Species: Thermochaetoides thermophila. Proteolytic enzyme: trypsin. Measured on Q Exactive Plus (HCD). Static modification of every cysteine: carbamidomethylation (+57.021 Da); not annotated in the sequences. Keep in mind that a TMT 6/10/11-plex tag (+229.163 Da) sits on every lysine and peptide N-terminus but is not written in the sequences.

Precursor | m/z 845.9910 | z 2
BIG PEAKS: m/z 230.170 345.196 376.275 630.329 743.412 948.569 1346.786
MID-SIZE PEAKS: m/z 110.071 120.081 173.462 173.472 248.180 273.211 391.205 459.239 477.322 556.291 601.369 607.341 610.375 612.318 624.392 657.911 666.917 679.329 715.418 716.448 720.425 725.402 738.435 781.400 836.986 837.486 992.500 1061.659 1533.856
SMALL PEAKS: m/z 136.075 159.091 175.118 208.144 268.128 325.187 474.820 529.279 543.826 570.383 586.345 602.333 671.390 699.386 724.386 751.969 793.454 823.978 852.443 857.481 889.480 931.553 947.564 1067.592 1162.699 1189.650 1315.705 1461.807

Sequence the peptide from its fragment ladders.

Neutral precursor mass: 1689.967 Da, from m/z 845.9910 at charge 2+.

y-ion series, C-terminus onward, starting at 19.018 (water plus a proton):
y1 376.275: +357.257 = K(+229.16)
y2 477.322: +101.047 = T
y3 624.392: +147.070 = F
y4 738.435: +114.043 = N
y6 948.569: +210.134 = a gap, perhaps L/I + P
y7 1061.659: +113.090 = L/I
y8 1162.699: +101.040 = T
y10 1346.786: +184.087 = a gap, perhaps P + S
What is left from the last y ion to MH+: 344.19 = D with the terminal +229.16

Start at 1.007 (a proton) and follow the b series from the N-terminus:
b1 345.196: +344.189 = D with the terminal +229.16
b3 529.279: +184.083 = a gap, perhaps P + S
b4 630.329: +101.050 = T
b5 743.412: +113.083 = L/I
b? 1067.592: +324.180 = a gap, left open
b? 1315.705: +248.113 = a gap, perhaps F + T
Difference between MH+ less water and the last b ion: 357.26 = K(+229.16)

These steps get as far as D[gap 184.083]TL[gap 210.134]NFTK, leaving the gaps open. L is written for L/I.

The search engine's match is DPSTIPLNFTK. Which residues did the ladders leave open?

184.083 = PS (calculated 184.085)
210.134 = PL (calculated 210.137)
Total: 1689.971 Da calculated, 1689.967 Da from the precursor.

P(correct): 0.99
What each peak is: {"y6": 948.569, "b1": 345.196, "cleaved tag": 230.170, "b5": 743.412, "y10": 1346.786, "b4": 630.329, "y1": 376.275, "a5": 715.418, "y4": 738.435, "prec-H2O(2+) 13C": 837.486, "b5-H2O": 725.402, "y2": 477.322, "y3": 624.392, "prec-H2O(2+)": 836.986, "Imm-F": 120.081, "b4-H2O": 612.318, "y7": 1061.659, "y4-H2O": 720.425, "b8": 1067.592, "a4": 602.333, "b3": 529.279, "int. PLN": 325.187, "b10": 1315.705, "y8": 1162.699}